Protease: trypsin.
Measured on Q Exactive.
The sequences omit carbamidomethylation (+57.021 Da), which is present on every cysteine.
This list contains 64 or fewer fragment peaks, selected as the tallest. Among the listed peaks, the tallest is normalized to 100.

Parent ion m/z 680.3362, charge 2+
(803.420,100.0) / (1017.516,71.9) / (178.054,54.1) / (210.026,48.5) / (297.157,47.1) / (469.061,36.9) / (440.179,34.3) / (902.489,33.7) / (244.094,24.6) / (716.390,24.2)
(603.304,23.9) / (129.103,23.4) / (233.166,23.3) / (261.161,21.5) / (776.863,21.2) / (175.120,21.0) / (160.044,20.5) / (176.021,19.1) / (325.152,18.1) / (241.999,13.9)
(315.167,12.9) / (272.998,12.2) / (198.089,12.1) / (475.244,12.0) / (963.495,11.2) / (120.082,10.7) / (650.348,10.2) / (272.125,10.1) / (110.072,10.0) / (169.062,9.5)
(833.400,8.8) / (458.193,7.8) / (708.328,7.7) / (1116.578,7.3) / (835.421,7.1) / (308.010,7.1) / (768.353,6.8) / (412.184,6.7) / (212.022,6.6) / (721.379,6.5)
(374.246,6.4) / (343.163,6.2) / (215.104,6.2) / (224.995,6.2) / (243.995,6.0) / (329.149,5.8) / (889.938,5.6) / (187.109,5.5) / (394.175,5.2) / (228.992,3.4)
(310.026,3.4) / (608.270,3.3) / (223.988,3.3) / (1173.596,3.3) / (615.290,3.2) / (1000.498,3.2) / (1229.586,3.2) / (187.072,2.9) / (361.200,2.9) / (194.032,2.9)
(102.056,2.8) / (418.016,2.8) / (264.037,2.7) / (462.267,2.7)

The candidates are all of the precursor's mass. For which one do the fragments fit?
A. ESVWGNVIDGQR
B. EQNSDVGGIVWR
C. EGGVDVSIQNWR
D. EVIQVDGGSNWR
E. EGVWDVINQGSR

C = EGGVDVSIQNWR. Compare the matched b and y ions: 1 for A, 2 for B, 13 for C, 3 for D and 3 for E.

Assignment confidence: firm, 99%
Assigned peaks: 175.120 is y1, 361.200 is y2, 475.244 is y3, 603.304 is y4, 716.390 is y5, 803.420 is y6, 902.489 is y7, 1017.516 is y8, 1116.578 is y9, 187.072 is b2, 244.094 is b3, 343.163 is b4, 458.193 is b5, 1000.498 is y8-NH3, 169.062 is b2-H2O, 325.152 is b4-H2O, 440.179 is b5-H2O, 102.056 is a1, 315.167 is a4, 187.109 is int VS, 215.104 is int VD, 272.125 is int GVD, 329.149 is int GGVD